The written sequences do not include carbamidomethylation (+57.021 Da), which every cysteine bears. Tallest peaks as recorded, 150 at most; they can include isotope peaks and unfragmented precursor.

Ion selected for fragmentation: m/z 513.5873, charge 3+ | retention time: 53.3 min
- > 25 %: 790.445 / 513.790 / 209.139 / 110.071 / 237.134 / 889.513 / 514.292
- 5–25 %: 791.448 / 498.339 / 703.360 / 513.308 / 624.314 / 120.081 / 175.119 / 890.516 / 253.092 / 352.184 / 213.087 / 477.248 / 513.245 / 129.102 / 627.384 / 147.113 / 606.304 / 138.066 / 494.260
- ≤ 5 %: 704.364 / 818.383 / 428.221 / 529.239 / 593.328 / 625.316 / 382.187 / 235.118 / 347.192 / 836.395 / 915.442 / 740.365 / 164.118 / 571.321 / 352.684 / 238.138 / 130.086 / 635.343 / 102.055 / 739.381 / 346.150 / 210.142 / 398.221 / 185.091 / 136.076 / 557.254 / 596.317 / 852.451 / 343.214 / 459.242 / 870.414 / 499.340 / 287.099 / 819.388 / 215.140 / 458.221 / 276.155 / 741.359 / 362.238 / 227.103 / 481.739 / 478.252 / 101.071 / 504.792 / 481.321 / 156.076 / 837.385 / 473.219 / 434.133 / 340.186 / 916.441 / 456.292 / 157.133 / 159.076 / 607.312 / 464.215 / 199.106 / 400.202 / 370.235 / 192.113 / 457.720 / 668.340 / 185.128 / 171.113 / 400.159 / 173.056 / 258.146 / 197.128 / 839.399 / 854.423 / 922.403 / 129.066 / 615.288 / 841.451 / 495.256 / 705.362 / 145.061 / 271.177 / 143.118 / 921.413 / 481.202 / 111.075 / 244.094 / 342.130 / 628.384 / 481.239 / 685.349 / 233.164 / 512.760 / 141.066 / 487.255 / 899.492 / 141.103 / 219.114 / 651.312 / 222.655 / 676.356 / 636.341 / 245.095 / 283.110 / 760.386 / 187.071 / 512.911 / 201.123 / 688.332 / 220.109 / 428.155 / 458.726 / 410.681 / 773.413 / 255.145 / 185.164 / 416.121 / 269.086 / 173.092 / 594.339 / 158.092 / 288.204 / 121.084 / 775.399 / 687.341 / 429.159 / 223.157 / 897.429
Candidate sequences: {"HPELFPDPEDSKK": "firm"}
Modified residues: none
Calculated monoisotopic mass: 1537.7413 Da
Precursor mass error: -0.8 ppm
Backbone bonds with an ion: 8 of 12
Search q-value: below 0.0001
Residues whose order the peaks leave open: H1-P2, E3-L4, E9-D10, S11-K12
Ions assigned: 102.055 [immonium E]; 110.071 [immonium H]; 111.075 [immonium H iso1]; 120.081 [immonium F]; 121.084 [immonium F iso1]; 129.102 [y1-H2O]; 130.086 [y1-NH3]; 147.113 [y1]; 235.118 [b2]; 340.186 [internal-PEL]; 342.130 [internal-DPE]; 346.150 [b3-H2O]; 352.184 [y6++]; 352.684 [y6++ iso1]; 362.238 [y3]; 429.159 [internal-PEDS]; 458.221 [y8++]; 458.726 [y8++ iso1]; 459.242 [b4-H2O]; 477.248 [b4]; 478.252 [b4 iso1]; 487.255 [internal-PELF]; 557.254 [internal-PEDSK]; 596.317 [a5]; 606.304 [y5]; 607.312 [y5 iso1]; 624.314 [b5]; 625.316 [b5 iso1]; 685.349 [y6-H2O]; 703.360 [y6]; 704.364 [y6 iso1]; 705.362 [y6 iso2]; 818.383 [y7]; 819.388 [y7 iso1]; 836.395 [b7]; 897.429 [y8-H2O]; 915.442 [y8]; 916.441 [y8 iso1]
Looks chimeric with: DGNM[+15.9949]VFAEK/2 at m/z 513.73, with 173.056 [b2]; 276.155 [y2]; 287.099 [b3]; 347.192 [y3]; 434.133 [b4]; 494.260 [y4]; 593.328 [y5]; 740.365 [y6]

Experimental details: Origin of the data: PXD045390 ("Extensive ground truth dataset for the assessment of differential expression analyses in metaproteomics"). A ground-truth metaproteomics dataset built to benchmark statistical methods for differential protein abundance. Six microbes were grown in biological quadruplicate under one or two conditions (temperature, light, medium, or closely related strains) and their peptides were mixed at defined ratios into three background matrices (mouse feces, sterile corn root, gnotobiotic mouse feces), giving 13 mixes of different complexity in quadruplicate; pure cultures were also measured. Digestion enzyme: trypsin. Precursors were fragmented using HCD; instrument: Orbitrap Exploris 480.